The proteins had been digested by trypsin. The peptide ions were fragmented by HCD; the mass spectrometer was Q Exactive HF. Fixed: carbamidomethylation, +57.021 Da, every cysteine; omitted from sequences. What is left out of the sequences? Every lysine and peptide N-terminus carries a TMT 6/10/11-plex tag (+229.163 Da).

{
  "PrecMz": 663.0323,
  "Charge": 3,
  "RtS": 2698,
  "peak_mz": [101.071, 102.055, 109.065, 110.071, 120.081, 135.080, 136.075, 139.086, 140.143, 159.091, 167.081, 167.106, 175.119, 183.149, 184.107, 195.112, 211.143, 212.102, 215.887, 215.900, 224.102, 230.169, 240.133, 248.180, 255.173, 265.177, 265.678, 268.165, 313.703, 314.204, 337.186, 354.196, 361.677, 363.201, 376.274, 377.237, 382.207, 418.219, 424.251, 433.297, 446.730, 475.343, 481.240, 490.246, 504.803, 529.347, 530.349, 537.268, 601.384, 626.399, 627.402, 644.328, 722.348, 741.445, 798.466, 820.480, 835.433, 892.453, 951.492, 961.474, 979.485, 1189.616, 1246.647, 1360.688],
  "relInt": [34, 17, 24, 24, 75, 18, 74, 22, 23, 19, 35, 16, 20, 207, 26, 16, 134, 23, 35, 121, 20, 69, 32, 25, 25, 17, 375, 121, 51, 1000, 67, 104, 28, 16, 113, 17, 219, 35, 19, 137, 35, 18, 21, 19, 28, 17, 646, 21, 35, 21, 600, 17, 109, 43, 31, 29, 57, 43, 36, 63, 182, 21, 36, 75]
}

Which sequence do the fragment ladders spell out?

For precursor m/z 663.0323 and charge 3+: neutral mass 1986.075 Da.

y-ion ladder, read starting at the C-terminus, from H2O plus a proton (19.018):
y1 376.274: +357.256 = K(+229.16)
y2 433.297: +57.023 = G
y3 530.349: +97.052 = P
y4 627.402: +97.053 = P
y5 741.445: +114.043 = N
y6 798.466: +57.021 = G
The last y ion falls 1188.62 short of MH+, which corresponds to an unresolved gap

b ions, from the N-terminus, starting at a proton (1.007):
b1 377.237: +376.230 = F with the terminal +229.16
b2 537.268: +160.031 = C(+57.02)
b4 722.348: +185.080 = possibly A + N, or G + Q (order not shown)
b5 835.433: +113.085 = L/I
b6 892.453: +57.020 = G
b7 979.485: +87.032 = S
b9 1189.616: +210.131 = possibly L/I + P (order not shown)
b10 1246.647: +57.031 = G
b11 1360.688: +114.041 = N

What the steps support is FC[gap 185.080]LGS[gap 210.131]GNPPGK; they leave the rest open. Each L may be isoleucine.

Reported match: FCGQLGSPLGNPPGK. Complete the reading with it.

GQ weighs 185.080, for the gap of 185.080.
PL weighs 210.137, for the gap of 210.131.
Total: 1986.076 Da calculated, 1986.075 Da from the precursor.

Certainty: high, 99%
Matched peaks: y4^2 at 314.204, y3 at 530.349, y4 at 627.402, y3^2 at 265.678, PLGN internal at 382.207, PL-CO internal at 183.149, b7 at 979.485, y2 at 433.297, PL internal at 211.143, PLG internal at 268.165, y1 at 376.274, b4 at 722.348, b11 at 1360.688, imm. F at 120.081, cleaved tag at 230.169, b7-H2O at 961.474, b5 at 835.433, y5 at 741.445, b6 at 892.453, a7 at 951.492, b10 at 1246.647, imm. Q at 101.071, y6 at 798.466, y8^2 at 504.803, NP-CO internal at 184.107, NP internal at 212.102, b9 at 1189.616, b2 at 537.268, b1 at 377.237, PP internal at 195.112